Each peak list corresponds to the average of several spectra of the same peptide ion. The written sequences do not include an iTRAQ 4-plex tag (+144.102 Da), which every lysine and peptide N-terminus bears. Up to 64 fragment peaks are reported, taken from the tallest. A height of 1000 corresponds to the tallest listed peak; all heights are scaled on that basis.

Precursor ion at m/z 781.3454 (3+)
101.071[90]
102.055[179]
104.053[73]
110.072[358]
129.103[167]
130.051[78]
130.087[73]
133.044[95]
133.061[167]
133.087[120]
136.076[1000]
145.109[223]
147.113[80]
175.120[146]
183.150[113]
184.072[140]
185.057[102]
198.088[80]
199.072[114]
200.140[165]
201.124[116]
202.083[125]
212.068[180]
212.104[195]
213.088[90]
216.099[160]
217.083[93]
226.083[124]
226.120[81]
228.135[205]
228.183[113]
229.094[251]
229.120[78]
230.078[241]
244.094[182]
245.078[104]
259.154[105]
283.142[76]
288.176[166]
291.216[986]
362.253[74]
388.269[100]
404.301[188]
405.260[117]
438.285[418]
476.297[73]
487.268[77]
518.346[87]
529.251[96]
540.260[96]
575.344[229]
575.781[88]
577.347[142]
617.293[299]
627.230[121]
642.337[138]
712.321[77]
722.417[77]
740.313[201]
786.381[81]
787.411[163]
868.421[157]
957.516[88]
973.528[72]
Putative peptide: SS(ph)NNIYTNEEDEFHFK
Match probability: 65%
Close rivals: S(ph)SNNIYTNEEDEFHFK (prob. 25%)
These differ only in where the modification sits.
Peak assignments, taking the likeliest candidate:
102.055 → E immonium
110.072 → H immonium
136.076 → Y immonium
145.109 → tag ion
288.176 → y(3)++
291.216 → y(1)
438.285 → y(2)
529.251 → b(4)-H3PO4
575.344 → y(3)
627.230 → b(4)
642.337 → b(5)-H3PO4
712.321 → a(5)
722.417 → y(4)
740.313 → b(5)

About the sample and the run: Organism of origin: Plasmodium falciparum. Note that fragmentation was by HCD.